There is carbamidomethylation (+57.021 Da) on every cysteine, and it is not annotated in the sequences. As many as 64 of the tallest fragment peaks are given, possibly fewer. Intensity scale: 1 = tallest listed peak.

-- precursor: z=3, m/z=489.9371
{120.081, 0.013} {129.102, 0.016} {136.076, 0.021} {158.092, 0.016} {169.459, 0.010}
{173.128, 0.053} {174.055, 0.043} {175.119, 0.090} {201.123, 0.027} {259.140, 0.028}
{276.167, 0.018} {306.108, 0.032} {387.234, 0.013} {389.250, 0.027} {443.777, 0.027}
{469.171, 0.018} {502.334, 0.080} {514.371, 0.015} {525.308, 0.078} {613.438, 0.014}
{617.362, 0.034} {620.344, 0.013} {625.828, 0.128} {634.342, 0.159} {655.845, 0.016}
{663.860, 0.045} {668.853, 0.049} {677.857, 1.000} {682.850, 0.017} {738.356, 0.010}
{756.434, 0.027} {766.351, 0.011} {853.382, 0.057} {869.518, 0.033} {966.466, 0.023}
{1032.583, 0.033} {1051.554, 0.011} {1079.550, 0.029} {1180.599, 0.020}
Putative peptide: ISW(diox)YLRDIITR
Chance of being right: 0.90
Could also be: none found
Modifications: dioxidation on W3 | Calculated mass: 1466.7882 Da | Matched intensity: 87% | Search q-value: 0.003 | Protein match: Delta(3,5)-Delta(2,4)-dienoyl-CoA isomerase, mitochondrial (ECH1, Q13011) | Position in protein: 138-148
Interpreted peaks: 175.119 -> y1 +R | 276.167 -> y2 +T | 389.250 -> y3 +I | 502.334 -> y4 +I | 617.362 -> y5 +D | 387.234 -> y6^2 +R | 443.777 -> y7^2 +L | 525.308 -> y8^2 +Y | 634.342 -> y9^2 +W(diox) | 677.857 -> y10^2 +S | 201.123 -> b2 +IS | 966.466 -> b7 | 1079.550 -> b8 +I | 158.092 -> y1-NH3 | 259.140 -> y2-NH3 | 756.434 -> y6-NH3 | 869.518 -> y7-NH3 | 1032.583 -> y8-NH3 | 625.828 -> y9-NH3^2 | 668.853 -> y10-H2O^2 | 173.128 -> a2 | 1051.554 -> a8 | 306.108 -> int(SW(diox)) | 469.171 -> int(SW(diox)Y) | 136.076 -> immonium Y

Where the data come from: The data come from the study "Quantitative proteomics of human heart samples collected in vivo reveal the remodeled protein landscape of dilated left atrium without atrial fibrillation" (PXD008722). In terms of species, the sample is from Homo sapiens. Digestion was done with trypsin. Spectra were acquired by HCD fragmentation; the instrument was Q Exactive.